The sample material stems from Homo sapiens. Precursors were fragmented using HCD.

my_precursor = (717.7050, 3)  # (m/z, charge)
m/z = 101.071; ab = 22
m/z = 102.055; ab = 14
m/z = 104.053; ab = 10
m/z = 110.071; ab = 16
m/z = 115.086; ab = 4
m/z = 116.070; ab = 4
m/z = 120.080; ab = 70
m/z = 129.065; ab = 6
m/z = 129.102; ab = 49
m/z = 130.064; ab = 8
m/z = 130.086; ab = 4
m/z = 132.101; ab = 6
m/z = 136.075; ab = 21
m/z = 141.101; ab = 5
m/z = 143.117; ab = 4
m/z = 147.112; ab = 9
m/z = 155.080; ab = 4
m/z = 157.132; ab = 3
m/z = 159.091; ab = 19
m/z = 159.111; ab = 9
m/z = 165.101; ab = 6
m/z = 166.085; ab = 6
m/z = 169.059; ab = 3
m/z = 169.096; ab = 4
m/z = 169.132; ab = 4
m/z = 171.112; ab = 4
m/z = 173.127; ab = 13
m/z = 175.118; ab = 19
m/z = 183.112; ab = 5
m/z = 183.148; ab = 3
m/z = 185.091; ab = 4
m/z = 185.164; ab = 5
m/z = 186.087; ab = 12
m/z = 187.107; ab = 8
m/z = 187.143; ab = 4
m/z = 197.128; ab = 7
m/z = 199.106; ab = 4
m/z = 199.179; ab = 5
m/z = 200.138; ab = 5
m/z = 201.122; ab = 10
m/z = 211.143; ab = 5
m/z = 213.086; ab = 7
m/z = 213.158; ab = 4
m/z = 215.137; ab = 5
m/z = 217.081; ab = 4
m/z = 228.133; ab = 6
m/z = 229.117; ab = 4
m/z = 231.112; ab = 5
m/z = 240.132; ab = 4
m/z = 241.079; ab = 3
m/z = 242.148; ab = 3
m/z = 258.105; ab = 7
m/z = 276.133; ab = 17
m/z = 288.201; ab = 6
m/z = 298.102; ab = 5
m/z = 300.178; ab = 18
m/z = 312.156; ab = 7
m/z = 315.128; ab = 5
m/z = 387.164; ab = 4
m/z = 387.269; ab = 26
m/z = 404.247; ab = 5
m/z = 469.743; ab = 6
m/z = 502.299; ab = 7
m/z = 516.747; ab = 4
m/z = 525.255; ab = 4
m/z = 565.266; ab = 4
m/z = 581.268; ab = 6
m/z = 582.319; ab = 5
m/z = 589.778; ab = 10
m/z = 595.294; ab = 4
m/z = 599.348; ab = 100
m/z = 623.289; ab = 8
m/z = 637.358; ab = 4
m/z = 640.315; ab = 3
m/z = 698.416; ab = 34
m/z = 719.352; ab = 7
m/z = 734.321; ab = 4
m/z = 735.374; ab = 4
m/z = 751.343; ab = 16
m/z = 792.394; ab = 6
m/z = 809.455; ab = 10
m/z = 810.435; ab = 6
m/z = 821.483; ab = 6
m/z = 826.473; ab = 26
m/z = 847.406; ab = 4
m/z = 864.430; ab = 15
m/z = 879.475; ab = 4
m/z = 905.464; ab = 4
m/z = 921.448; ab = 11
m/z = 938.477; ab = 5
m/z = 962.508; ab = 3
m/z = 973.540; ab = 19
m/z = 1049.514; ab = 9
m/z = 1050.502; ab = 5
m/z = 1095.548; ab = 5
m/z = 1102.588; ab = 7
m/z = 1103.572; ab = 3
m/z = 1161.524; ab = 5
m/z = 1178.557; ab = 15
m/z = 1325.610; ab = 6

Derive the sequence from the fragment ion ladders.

Precursor: m/z 717.7050; charge: 3+; neutral mass: 2150.093 Da.

y series, read from the C-terminus, beginning at water plus a proton (19.018):
y1 175.118: +156.100 = R
y2 288.201: +113.083 = L/I
y3 387.269: +99.068 = V
y4 502.299: +115.030 = D
y5 599.348: +97.049 = P
y6 698.416: +99.068 = V
y7 826.473: +128.057 = Q
y8 973.540: +147.067 = F
y9 1102.588: +129.048 = E
The whole peptide (MH+) lies 1048.51 above the last y ion, matching a stretch of undetermined residues

b series, N-terminal end first, starting from the mass of a proton (1.007):
b? 623.289: +622.282 = a stretch of undetermined residues
b? 751.343: +128.054 = Q
b? 864.430: +113.087 = L/I
b? 921.448: +57.018 = G
b? 1049.514: +128.066 = Q
b? 1178.557: +129.043 = E
b? 1325.610: +147.053 = F

Partial sequence: [622.282]QLGQEFQVPDVLR. L is written for L/I.

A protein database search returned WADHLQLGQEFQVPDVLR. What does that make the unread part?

Gap 622.282 -> WADHL (622.286)
Its calculated mass is 2150.091 Da, and the precursor gives 2150.093.

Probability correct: 99%
Ion assignments: 101.07 immonium Q | 102.06 immonium E | 110.07 immonium H | 120.08 immonium F | 143.12 int(LG-CO) | 159.09 immonium W | 169.13 int(VP-CO) | 171.11 int(LG) | 175.12 y1 | 185.09 int(PD-CO) | 185.16 int(VL-CO) | 186.09 int(GQ) | 197.13 int(VP) | 200.14 int(QV-CO) | 213.09 int(PD) | 213.16 int(VL) | 228.13 int(QV) | 242.15 int(LQ) | 258.11 int(QE) | 276.13 int(FQ) | 288.20 y2 | 300.18 y5(2+) | 312.16 int(VPD) | 315.13 int(GQE) | 387.27 y3 | 502.30 y4 | 516.75 b9-NH3(2+) | 525.26 b9(2+) | 581.27 b10-NH3(2+) | 582.32 y5-NH3 | 589.78 b10(2+) | 595.29 a5 | 599.35 y5 | 623.29 b5 | 698.42 y6 | 734.32 b6-NH3 | 751.34 b6 | 809.46 y7-NH3 | 826.47 y7 | 847.41 b7-NH3 | 864.43 b7 | 921.45 b8 | 938.48 y16-H2O(2+) | 973.54 y8 | 1049.51 b9 | 1102.59 y9 | 1161.52 b10-NH3 | 1178.56 b10 | 1325.61 b11